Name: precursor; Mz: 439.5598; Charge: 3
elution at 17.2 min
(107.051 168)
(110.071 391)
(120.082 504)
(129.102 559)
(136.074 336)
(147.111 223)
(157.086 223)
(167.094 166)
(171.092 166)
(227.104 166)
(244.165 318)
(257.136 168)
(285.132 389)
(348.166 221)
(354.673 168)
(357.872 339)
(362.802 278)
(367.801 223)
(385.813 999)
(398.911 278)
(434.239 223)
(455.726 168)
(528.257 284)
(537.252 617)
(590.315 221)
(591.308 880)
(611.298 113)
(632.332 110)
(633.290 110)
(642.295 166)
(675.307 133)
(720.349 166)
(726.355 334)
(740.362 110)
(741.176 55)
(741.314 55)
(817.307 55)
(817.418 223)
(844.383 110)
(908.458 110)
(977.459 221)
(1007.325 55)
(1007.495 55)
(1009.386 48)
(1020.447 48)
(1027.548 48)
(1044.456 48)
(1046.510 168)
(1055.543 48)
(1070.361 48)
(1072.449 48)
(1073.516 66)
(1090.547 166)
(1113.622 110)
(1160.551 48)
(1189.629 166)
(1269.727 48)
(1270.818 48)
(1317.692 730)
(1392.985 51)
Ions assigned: y_1 +K = 147.111; y_2 +P = 244.165; y_5 +PSY = 591.308; y_6 +E = 720.349; y_7 +P = 817.418; y_10(2+) +FSK = 590.315; b_2 +HF = 285.132; b_6 = 726.355; b_8(2+) +PS = 455.726; b_9 +Y = 1073.516; b_9(2+) = 537.252; y_1-H2O = 129.102; b_6-H2O(2+) = 354.673; b_9-H2O(2+) = 528.257; a_2 = 257.136; int(PE) = 227.104; H immonium = 110.071; F immonium = 120.082; Y immonium = 136.074
Putative IDs:
1. HFSKPEPSYPK, probability 99%
Modified residues: none | Chemical formula: C62H89N15O17 | Calculated monoisotopic mass: 1315.6561 Da | Precursor error: +1.1 ppm | Matched intensity: 48% | Bonds covered: 8 of 10 | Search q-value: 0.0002 | Source protein: Oxalate--CoA ligase (E6C27_scaffold44G002700, A0A5A7THK1) | Residues: 269-279 | Species: Cucumis melo | Neutral mass: 1315.658 Da

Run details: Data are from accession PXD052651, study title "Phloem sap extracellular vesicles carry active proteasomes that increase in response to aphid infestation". Sample organism: Cucumis melo var. momordica. Sample conditions: material: phloem sap extracellular vesicles. Protein digestion was performed with trypsin. The mass spectrometer was TripleTOF 5600.